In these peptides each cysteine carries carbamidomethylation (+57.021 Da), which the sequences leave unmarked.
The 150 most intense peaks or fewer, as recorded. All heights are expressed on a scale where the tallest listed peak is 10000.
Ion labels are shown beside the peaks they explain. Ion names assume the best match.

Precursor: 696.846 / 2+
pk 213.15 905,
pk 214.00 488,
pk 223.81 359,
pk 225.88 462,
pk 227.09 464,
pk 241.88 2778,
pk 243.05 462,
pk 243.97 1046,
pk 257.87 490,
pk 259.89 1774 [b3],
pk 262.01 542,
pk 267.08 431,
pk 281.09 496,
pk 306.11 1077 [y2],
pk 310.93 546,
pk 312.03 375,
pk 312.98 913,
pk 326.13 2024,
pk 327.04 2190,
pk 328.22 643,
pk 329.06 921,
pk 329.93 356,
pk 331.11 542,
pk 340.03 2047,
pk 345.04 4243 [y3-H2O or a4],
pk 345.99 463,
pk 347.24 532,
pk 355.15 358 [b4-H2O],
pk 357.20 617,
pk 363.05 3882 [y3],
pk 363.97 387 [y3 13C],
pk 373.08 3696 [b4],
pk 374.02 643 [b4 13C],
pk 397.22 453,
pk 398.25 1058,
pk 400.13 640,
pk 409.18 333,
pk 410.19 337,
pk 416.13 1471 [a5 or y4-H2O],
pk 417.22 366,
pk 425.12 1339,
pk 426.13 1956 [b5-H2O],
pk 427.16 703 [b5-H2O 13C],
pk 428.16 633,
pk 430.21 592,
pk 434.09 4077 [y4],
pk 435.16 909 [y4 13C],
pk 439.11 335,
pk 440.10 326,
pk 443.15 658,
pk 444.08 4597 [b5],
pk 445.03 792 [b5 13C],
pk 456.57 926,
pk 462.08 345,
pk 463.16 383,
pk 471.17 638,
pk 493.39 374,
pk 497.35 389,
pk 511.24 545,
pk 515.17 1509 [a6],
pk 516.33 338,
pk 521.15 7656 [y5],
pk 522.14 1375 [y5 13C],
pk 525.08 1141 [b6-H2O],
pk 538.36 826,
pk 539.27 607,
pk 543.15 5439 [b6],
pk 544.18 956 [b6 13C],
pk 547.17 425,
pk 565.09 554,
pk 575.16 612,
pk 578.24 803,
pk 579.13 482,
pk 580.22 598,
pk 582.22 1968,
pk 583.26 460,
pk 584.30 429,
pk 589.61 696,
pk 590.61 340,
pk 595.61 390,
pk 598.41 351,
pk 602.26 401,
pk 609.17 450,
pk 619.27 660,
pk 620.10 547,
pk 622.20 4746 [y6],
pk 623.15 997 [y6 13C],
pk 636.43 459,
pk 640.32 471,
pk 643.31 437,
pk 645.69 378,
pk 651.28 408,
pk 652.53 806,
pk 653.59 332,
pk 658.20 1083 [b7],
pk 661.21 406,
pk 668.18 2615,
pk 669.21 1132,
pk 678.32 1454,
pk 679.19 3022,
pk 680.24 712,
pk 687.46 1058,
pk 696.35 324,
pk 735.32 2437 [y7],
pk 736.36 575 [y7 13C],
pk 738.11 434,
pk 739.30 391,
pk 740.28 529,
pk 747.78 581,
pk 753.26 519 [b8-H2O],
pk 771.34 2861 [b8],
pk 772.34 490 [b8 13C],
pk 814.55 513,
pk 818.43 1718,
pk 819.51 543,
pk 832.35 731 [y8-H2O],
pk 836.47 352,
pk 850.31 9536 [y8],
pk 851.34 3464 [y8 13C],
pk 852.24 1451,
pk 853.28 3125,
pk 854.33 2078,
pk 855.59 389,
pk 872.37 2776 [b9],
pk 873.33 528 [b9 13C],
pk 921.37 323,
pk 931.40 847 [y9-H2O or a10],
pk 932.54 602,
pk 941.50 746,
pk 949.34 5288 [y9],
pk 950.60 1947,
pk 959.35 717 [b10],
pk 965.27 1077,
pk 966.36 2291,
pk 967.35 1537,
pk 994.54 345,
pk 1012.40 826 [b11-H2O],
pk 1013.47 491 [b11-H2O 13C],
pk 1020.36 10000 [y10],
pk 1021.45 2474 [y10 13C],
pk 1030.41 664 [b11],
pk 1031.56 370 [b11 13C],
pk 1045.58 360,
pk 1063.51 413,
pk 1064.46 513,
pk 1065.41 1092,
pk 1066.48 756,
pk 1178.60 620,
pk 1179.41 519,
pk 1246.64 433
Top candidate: DSGIAVDLTSAGMR 99%
Modifications: none; Calculated mass: 1391.6715 Da; Matched intensity: 55%; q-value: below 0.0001; Protein match: Intermembrane transport protein PqiB (pqiB, P43671); Protein positions: 221-234; Species: Escherichia coli; Residues whose order the peaks leave open: D1-G3, M13-R14

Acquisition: This one is from Escherichia coli. The study compares the proteome of Escherichia coli in exponential growth in LB with cells that were suddenly shifted to carbon-free M9 salts for 4 hours. Each condition has two biological replicates, analysed label-free. Sample details: material: cells. The digesting enzyme was trypsin. Spectra were acquired by CID fragmentation; the instrument was LTQ Orbitrap Elite. MS2 resolution: low (0.5 m/z tolerance).